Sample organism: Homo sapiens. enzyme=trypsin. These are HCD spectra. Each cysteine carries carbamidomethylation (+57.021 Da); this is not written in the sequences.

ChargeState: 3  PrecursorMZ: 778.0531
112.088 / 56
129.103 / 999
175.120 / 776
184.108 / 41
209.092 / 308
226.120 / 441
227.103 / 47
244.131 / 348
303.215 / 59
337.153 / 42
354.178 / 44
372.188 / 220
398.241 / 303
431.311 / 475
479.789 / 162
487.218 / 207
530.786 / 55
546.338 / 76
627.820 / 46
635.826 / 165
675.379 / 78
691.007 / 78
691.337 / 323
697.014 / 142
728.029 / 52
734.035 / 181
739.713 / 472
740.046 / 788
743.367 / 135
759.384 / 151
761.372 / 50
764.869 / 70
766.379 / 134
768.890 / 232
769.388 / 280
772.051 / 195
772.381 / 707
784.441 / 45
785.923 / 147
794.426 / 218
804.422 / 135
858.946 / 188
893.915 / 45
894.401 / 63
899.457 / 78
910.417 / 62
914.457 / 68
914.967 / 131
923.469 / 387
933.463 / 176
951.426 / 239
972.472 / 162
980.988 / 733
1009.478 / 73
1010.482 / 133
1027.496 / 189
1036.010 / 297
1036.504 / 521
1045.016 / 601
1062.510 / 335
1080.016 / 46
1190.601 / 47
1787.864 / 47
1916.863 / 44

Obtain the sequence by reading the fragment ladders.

The neutral mass calculated from the precursor m/z 778.0531 and charge 3+ is 2331.137 Da.

The y ions, taken from the C-terminus, build up from water plus a proton (19.018):
y1 175.120: +156.102 = R
y2 303.215: +128.095 = K
y3 431.311: +128.096 = K
y4 546.338: +115.027 = D
y5 675.379: +129.041 = E
y6 804.422: +129.043 = E
y7 933.463: +129.041 = E
y8 1062.510: +129.047 = E
y9 1190.601: +128.091 = K
Last y -> MH+ (whole peptide): 1141.54 = residues not identified by this step

Reading the b ions from the N-terminus, with a proton (1.007) as the start:
b2 244.131: +243.124 = tentatively D + K, or R + S, order unknown
b3 372.188: +128.057 = Q
b4 487.218: +115.030 = D

b 487.218 plus y 1190.601 differs from the neutral mass plus two protons by 655.33 = residues not identified by this step

That gives <243.124>QD<655.33>KEEEEDKKR; these steps do not settle the rest.

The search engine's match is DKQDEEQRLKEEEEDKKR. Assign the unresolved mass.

- DK: calculated 243.122, observed 243.124
- EEQRL: calculated 655.329, observed 655.33
Whole peptide: calculated 2331.130 Da, measured 2331.137.

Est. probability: 0.99
Peak assignments:
- 740.046: y17^3+i
- 175.120: y1
- 980.988: y15^2
- 772.381: precursor-NH3^3
- 1045.016: y16^2
- 1036.504: y16-NH3^2
- 431.311: y3
- 739.713: y17^3
- 226.120: b2-H2O
- 923.469: y14^2
- 244.131: b2
- 1062.510: y8
- 691.337: b11-H2O^2
- 1036.010: y16-H2O^2
- 951.426: b15^2
- 372.188: b3
- 794.426: y12^2
- 487.218: b4
- 772.051: precursor-H2O^3
- 858.946: y13^2
- 933.463: y7
- 635.826: b10^2
- 972.472: y15-NH3^2
- 785.923: y12-NH3^2
- 697.014: y16^3
- 804.422: y6
- 914.967: y14-NH3^2
- 675.379: y5
- 546.338: y4
- 764.869: b12^2
- 914.457: y14-H2O^2
- 303.215: y2
- 112.088: imm(R-NH3)
- 1190.601: y9
- 227.103: b2-NH3
- 893.915: b14^2
- 354.178: b3-H2O